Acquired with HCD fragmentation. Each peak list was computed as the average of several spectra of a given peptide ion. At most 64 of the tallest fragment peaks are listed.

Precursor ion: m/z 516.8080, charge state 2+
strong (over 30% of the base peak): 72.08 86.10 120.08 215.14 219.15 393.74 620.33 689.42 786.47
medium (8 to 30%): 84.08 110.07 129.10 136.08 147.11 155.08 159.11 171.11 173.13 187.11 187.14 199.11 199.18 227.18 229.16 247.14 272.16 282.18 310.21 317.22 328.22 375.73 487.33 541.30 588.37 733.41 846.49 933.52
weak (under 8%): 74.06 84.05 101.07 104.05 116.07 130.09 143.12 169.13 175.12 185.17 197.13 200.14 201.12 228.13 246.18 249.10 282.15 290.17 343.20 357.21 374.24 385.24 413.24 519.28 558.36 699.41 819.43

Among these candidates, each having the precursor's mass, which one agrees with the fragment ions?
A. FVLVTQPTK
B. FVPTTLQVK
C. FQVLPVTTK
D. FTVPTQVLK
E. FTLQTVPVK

Final answer: B, FVPTTLQVK.

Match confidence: confident, 99%
Marked peaks: 72.08 -> Imm-V | 74.06 -> Imm-T | 84.05 -> Imm-Q-NH3 | 84.08 -> Imm-K-NH3 | 86.10 -> Imm-L/I | 101.07 -> Imm-Q | 120.08 -> Imm-F | 129.10 -> y1-H2O | 130.09 -> y1-NH3 | 147.11 -> y1 | 169.13 -> internal VP-CO | 171.11 -> internal PT-CO | 187.14 -> internal TL-CO | 197.13 -> internal VP | 199.11 -> internal PT | 200.14 -> internal QV-CO | 215.14 -> internal TL | 219.15 -> a2 | 228.13 -> internal QV | 229.16 -> y2-NH3 | 246.18 -> y2 | 247.14 -> b2 | 343.20 -> internal TLQ | 357.21 -> y3-NH3 | 374.24 -> y3 | 393.74 -> y7++ | 413.24 -> internal PTTL | 487.33 -> y4 | 541.30 -> internal PTTLQ | 588.37 -> y5 | 689.42 -> y6 | 786.47 -> y7